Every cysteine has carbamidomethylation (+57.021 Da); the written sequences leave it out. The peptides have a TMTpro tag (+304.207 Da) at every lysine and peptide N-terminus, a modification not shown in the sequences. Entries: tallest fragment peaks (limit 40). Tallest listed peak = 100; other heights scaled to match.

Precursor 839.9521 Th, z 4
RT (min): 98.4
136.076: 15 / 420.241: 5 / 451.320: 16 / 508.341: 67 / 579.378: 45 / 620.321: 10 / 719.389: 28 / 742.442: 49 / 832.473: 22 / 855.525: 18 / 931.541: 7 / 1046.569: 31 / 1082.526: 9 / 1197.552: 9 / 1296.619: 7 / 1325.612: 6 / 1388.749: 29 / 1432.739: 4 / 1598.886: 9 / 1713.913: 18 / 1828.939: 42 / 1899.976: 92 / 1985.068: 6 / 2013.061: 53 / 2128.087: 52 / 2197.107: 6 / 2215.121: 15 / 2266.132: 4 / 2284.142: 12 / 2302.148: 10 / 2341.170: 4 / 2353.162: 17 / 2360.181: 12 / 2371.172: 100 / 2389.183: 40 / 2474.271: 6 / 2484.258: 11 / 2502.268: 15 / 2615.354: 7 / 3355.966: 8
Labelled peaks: 136.08 imm. Y | 420.24 b1 | 451.32 y1 | 508.34 y2 | 579.38 y3 | 620.32 b3 | 719.39 b4 | 742.44 y4 | 832.47 b5 | 855.53 y5 | 931.54 b6 | 1046.57 b7 | 1388.75 b9 | 1598.89 b11 | 1713.91 b12 | 1828.94 b13 | 1899.98 b14 | 1985.07 a15 | 2013.06 b15 | 2128.09 b16 | 2197.11 b17-18 | 2215.12 b17 | 2284.14 b18-18 | 2302.15 b18 | 2371.17 b19-18 | 2389.18 b19 | 2474.27 a20 | 2484.26 b20-18 | 2502.27 b20 | 2615.35 b21
Matches:
#1 DAEVIVDWRPLDDALDSSSILYAGK - 99%
Monoisotopic mass: 3355.7797 Da | Explained intensity: 91% | Backbone bonds with an ion: 21 of 24 | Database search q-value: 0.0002 | Protein: TBC1 domain family, member 15 (Tbc1d15, F7EZ89) | Protein positions: 44-68 | Protein's organism: Rattus norvegicus | Order taken from the database: A2-E3, W8-R9, P10-L11

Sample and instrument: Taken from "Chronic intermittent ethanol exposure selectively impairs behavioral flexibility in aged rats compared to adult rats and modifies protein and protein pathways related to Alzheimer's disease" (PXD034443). Species: Rattus norvegicus. Sample conditions: material: hippocampus; time: aged (70 weeks old at start); tmt mix: ethanol gavage and water gavage rats; fraction: 24. The enzyme used for digestion was trypsin. Note that the instrument was Q Exactive HF.